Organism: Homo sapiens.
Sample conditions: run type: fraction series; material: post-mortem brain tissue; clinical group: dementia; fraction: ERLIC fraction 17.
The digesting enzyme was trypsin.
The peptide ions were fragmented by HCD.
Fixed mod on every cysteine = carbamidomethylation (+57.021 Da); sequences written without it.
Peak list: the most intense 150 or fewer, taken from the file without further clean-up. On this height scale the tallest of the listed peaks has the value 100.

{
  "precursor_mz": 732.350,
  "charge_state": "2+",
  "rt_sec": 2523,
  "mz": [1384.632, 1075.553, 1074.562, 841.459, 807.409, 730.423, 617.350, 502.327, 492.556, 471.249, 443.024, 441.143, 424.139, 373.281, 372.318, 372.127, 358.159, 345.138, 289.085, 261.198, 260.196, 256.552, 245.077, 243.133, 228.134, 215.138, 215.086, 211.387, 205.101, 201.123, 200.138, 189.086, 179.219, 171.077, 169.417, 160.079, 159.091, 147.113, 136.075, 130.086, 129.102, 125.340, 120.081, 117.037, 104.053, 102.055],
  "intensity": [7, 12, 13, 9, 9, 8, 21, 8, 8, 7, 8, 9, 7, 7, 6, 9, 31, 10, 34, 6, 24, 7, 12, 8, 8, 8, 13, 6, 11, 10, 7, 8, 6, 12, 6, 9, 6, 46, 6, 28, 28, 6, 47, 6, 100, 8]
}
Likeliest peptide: [+42.0106]-DMTSEQLDEILK, probability 99%
PTMs: acetylation on the N-terminus
Formula: C61H102N14O25S
Calculated mass: 1462.6861 Da
Cleavages seen: 8 of 11
Species: Homo sapiens
Order not fixed by the main ion series: D1-M2, S4-Q6
Peak assignments:
* 104.053 = immonium M
* 147.113 = y1
* 289.085 = b2
* 358.159 = LDE internal
* 129.102 = y1-H2O
* 130.086 = y1-NH3
* 260.196 = y2
* 617.350 = y5
* 1074.562 = y9
* 245.077 = DE internal
* 171.077 = TS-H2O internal
* 345.138 = SEQ internal
* 372.127 = b3-H2O
* 841.459 = y7-NH3
* 102.055 = immonium E
* 243.133 = EI internal
* 215.138 = EI-CO internal
* 730.423 = y6
* 189.086 = TS internal
* 502.327 = y4
* 373.281 = y3
* 261.198 = y2 M+1